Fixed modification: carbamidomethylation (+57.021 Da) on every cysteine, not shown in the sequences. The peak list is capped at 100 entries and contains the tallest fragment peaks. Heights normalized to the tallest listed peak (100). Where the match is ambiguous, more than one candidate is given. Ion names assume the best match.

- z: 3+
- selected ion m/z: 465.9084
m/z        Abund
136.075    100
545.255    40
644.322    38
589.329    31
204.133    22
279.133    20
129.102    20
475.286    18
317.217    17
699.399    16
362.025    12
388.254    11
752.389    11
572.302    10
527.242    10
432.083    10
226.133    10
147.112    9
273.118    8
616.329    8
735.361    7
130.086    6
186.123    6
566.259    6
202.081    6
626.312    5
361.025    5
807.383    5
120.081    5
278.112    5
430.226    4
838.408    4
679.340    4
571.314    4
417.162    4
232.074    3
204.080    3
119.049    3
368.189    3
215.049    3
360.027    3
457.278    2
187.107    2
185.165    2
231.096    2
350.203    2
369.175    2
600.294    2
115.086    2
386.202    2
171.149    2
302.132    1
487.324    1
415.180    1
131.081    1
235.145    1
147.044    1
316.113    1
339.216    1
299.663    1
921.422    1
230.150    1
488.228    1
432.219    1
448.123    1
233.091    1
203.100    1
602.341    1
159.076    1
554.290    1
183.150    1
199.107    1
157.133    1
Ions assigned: 147.11: y1; 204.13: y2; 317.22: y3; 388.25: y4; 475.29: y5; 589.33: y6; 752.39: y7; 230.15: b2; 430.23: b4; 545.26: b5; 644.32: b6; 807.38: b7; 921.42: b8; 129.10: y1-18; 130.09: y1-17; 186.12: y2-18; 187.11: y2-17; 457.28: y5-18; 571.31: y6-18; 572.30: y6-17; 735.36: y7-17; 368.19: y7-17^2; 527.24: b5-18; 626.31: b6-18; 616.33: a6; 131.08: int SA-28; 159.08: int SA; 202.08: int NS; 203.10: int TE-28; 231.10: int TE; 273.12: int NSA; 278.11: int YN; 302.13: int TEA; 316.11: int EAD; 386.20: int NSAL; 415.18: int EADV; 417.16: int TEAD; 136.08: imm Y
Interpretation: KTEADVYNSALGK
Conf.: 99%
PTMs: none
Chemical formula: C60H98N16O22
Monoisotopic mass: 1394.7042 Da
Error: -0.6 ppm
Matched intensity: 76%
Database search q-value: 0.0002
Observed mass: 1394.703 Da

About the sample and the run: Origin (species): Flavobacterium johnsoniae. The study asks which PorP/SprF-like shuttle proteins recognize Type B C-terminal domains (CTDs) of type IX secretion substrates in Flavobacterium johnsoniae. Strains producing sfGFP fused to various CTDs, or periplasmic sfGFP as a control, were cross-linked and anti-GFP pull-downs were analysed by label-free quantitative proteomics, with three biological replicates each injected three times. Sample details: strain: CJ1827 (streptomycin-resistant derivative of ATCC 17061); material: cell lysate; medium: Casitone Yeast Extract (CYE); extract: anti-GFP co-immunoprecipitation after DSSO cross-linking. Proteins were proteolysed with trypsin. Note that the instrument was Q Exactive Plus. Fragment m/z values are singly charged equivalents where a charge could be assigned, and as recorded otherwise.